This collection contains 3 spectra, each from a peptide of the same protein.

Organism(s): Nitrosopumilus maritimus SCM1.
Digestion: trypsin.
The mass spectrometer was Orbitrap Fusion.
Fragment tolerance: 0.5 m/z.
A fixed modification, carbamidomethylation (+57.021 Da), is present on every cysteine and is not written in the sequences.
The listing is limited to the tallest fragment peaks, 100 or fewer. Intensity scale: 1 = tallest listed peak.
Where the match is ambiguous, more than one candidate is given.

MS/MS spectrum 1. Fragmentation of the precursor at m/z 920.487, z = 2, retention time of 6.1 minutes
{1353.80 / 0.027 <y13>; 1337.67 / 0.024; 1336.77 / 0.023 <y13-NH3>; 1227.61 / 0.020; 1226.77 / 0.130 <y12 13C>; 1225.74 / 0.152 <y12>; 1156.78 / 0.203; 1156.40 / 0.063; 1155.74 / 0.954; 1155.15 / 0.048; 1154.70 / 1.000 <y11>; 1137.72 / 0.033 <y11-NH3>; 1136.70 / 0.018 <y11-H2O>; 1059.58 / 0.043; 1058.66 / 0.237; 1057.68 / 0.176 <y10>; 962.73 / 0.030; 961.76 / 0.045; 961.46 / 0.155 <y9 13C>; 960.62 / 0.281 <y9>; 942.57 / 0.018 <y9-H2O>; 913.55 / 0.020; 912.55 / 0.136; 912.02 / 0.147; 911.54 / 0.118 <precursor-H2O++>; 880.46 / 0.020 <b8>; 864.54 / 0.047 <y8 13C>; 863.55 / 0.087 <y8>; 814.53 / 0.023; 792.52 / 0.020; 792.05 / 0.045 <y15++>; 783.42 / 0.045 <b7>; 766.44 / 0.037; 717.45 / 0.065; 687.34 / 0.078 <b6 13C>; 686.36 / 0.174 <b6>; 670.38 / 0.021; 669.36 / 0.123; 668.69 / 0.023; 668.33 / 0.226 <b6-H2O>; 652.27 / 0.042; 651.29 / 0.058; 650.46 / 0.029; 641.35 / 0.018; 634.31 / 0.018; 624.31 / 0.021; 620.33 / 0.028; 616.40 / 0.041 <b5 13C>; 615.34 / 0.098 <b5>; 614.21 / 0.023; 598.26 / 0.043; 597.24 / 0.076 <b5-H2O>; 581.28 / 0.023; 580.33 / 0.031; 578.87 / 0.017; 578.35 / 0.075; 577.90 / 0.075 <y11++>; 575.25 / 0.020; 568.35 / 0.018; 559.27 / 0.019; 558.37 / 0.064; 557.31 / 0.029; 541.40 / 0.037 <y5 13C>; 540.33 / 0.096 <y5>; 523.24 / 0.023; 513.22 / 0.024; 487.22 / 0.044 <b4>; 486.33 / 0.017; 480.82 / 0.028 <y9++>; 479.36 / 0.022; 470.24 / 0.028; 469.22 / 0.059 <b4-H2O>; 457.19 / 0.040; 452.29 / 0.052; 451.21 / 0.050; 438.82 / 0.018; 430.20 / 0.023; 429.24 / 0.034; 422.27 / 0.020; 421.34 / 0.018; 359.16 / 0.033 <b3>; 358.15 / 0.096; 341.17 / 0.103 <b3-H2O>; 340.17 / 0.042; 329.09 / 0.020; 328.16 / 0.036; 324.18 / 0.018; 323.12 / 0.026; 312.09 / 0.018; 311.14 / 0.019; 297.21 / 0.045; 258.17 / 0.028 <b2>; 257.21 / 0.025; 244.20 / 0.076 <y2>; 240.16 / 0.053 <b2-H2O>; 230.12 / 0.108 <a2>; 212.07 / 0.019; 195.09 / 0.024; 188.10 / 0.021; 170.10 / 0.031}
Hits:
1) EQTQQAPPPPPEPAKPK (99%)

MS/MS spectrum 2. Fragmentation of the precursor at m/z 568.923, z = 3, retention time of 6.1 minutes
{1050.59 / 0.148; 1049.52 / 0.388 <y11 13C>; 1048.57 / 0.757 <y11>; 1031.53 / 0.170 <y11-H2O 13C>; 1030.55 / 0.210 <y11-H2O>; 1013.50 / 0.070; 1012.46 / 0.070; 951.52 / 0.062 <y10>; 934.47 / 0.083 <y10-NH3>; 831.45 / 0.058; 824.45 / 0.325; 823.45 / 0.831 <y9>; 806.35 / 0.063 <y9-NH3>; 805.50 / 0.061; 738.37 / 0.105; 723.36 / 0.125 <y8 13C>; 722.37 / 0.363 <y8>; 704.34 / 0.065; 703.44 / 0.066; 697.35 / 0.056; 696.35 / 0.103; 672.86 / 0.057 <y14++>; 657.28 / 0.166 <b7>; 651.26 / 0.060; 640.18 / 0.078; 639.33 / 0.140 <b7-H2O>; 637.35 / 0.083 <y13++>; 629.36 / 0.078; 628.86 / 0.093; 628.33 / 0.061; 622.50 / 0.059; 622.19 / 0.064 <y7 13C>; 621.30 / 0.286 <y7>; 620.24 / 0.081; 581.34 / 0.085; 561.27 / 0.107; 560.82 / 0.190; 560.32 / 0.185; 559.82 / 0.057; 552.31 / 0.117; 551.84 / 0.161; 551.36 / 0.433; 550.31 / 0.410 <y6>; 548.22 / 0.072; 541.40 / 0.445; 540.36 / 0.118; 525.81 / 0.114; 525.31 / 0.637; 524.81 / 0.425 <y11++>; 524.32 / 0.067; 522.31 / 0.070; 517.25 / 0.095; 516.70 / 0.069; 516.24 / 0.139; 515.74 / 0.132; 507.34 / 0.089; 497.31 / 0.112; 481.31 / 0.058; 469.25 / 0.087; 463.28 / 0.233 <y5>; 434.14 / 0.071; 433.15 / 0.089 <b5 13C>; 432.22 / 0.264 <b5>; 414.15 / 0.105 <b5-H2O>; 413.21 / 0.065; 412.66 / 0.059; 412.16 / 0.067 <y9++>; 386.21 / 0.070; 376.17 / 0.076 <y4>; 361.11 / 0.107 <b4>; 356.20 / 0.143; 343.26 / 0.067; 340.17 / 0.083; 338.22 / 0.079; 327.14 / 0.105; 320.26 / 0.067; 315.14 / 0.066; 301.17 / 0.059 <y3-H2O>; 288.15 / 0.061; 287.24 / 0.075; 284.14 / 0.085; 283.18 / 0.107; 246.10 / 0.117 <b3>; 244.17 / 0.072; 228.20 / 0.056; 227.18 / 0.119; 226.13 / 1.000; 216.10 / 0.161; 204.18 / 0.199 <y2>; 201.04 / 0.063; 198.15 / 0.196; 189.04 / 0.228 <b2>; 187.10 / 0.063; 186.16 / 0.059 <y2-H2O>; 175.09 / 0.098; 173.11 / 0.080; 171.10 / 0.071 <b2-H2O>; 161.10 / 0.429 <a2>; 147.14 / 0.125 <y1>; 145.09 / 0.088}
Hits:
1) GMGDAPQPQTTASSGDGK (99%)

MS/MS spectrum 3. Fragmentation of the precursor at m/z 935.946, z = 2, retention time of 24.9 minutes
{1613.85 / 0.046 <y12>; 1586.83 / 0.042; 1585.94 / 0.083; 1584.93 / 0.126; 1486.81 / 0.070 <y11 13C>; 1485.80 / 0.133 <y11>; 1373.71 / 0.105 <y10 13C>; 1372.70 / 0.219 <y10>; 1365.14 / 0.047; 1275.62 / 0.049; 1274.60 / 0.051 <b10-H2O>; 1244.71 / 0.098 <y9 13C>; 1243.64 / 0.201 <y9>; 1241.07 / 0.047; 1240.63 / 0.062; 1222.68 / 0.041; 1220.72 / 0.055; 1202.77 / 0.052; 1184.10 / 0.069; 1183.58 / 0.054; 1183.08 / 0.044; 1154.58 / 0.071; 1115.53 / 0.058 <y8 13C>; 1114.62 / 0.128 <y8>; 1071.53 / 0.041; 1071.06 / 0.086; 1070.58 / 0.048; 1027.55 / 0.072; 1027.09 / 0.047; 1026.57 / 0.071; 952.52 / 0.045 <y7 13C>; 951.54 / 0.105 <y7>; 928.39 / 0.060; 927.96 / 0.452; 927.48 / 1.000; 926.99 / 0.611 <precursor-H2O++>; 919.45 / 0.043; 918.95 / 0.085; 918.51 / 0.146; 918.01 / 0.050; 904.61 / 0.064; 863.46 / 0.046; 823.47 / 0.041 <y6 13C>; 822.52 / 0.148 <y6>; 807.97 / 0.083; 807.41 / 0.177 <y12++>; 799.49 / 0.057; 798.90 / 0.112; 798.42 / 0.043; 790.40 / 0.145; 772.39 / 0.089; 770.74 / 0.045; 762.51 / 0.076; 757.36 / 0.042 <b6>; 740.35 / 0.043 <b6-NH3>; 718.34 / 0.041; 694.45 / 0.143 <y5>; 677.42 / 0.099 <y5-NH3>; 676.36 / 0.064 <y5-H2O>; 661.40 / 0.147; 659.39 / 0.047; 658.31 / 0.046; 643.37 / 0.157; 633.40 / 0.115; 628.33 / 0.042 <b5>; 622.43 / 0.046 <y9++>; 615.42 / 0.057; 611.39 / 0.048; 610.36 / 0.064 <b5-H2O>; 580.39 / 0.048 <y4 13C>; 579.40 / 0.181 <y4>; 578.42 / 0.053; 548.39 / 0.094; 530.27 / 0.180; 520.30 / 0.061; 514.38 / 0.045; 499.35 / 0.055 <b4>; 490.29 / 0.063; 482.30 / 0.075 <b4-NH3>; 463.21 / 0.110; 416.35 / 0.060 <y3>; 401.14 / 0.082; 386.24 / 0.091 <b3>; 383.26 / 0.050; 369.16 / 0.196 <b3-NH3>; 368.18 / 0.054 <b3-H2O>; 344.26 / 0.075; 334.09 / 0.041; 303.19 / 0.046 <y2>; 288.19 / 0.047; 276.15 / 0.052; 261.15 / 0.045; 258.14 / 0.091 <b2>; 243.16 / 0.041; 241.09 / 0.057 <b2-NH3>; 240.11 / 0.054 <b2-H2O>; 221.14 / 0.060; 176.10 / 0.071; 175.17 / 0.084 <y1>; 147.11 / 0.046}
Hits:
1) QEQLEEYEKDYLQR (99%)

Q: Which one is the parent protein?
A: Trans-sialidase (Nmar_0559, A9A242).

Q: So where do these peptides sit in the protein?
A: EQTQQAPPPPPEPAKPK (220-236), GMGDAPQPQTTASSGDGK (242-259), QEQLEEYEKDYLQR (262-275).

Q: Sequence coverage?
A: 49 of 331 residues; coverage 15%.